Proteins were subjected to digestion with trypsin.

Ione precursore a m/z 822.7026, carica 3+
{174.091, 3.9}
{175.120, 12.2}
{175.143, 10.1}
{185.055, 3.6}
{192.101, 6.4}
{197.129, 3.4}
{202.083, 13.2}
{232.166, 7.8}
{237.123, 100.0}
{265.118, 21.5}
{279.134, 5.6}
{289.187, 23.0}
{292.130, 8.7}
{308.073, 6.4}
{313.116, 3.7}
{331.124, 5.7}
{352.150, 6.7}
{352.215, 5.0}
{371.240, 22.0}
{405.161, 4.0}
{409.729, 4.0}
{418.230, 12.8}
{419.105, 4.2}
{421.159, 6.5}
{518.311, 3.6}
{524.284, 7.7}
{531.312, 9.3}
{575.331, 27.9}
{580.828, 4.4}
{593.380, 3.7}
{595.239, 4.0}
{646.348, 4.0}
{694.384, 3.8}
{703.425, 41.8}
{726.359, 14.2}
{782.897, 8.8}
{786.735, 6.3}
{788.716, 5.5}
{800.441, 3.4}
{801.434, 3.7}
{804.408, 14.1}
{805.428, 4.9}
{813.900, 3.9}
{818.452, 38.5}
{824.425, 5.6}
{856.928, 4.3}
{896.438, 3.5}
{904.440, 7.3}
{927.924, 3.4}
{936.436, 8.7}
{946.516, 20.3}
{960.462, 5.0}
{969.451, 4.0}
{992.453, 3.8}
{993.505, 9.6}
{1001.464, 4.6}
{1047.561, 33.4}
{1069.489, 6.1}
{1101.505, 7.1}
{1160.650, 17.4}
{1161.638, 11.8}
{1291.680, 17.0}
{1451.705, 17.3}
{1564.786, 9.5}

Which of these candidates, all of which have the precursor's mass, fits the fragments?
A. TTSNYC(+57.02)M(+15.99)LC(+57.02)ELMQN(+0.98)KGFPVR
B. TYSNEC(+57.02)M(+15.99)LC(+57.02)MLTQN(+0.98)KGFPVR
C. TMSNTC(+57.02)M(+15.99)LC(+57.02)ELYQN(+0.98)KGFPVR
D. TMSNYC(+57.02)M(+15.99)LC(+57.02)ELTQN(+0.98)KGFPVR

(B)
The number of matched b and y ions is 9 for A, 24 for B, 9 for C and 13 for D.

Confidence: firm, 99%
Peak labels: 175.120: y1, 371.240: y3, 518.311: y4, 575.331: y5, 703.425: y6, 352.215: y6(2+), 818.452: y7, 409.729: y7(2+), 946.516: y8, 1047.561: y9, 524.284: y9(2+), 1160.650: y10, 580.828: y10(2+), 1291.680: y11, 646.348: y11(2+), 1451.705: y12, 726.359: y12(2+), 1564.786: y13, 782.897: y13(2+), 936.436: y15(2+), 1101.505: y18(2+), 265.118: b2, 352.150: b3, 595.239: b5, 801.434: y7-NH3, 904.440: y15-CH4SO(2+), 927.924: y15-NH3(2+), 992.453: y16-NH3(2+), 1069.489: y18-CH4SO(2+), 237.123: a2, 197.129: int(PV), 202.083: int(SN), 308.073: int(C(+57.02)M(+15.99)), 313.116: int(SNE-H2O), 331.124: int(SNE), 405.161: int(LC(+57.02)M), 421.159: int(C(+57.02)M(+15.99)L)